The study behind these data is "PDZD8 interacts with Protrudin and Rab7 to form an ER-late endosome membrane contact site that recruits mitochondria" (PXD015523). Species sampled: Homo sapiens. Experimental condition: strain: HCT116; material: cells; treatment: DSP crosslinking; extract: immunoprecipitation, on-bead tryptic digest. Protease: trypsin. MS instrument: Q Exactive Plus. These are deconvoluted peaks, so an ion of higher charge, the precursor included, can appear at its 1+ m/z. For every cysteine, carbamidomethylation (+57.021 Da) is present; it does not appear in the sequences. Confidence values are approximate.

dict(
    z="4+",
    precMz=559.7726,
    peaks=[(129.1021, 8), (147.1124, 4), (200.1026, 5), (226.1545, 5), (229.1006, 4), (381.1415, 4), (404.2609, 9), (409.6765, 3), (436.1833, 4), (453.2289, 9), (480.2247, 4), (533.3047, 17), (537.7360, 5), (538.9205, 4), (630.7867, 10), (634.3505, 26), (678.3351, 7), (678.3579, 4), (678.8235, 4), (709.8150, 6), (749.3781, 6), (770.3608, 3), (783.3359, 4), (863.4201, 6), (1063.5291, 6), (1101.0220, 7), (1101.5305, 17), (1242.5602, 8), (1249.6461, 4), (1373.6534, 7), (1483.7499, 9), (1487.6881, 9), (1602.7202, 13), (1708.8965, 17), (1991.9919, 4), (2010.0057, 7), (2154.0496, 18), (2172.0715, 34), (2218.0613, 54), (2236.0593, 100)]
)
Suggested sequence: (pyro)-QDGPM(ox)PKPHSVSLNDTETRK
Est. probability: 99%
Mods: cyclisation to pyroglutamate on the N-terminus and oxidation on M5; Elemental formula: C93H150N28O34S; Precursor error: +1.0 ppm; Protein: Vesicle-associated membrane protein-associated protein A (VAPA, Q9P0L0); Position in protein: 155-174; Species: Homo sapiens; Measured neutral mass: 2235.061 Da
What each peak is: y1 (147.1124), y3 (404.2609), y4 (533.3047), y5 (634.3505), y6 (749.3781), y7 (863.4201), y9 (1063.5291), y11 (1249.6461), y13 (1483.7499), y15 (1708.8965), y18 (2010.0057), b4 (381.1415), b10^2 (537.7360), b12^2 (630.7867), b13 (1373.6534), b14 (1487.6881), b15 (1602.7202), y1-H2O (129.1021), y18-H2O (1991.9919), b12-H2O (1242.5602), p (2236.0593)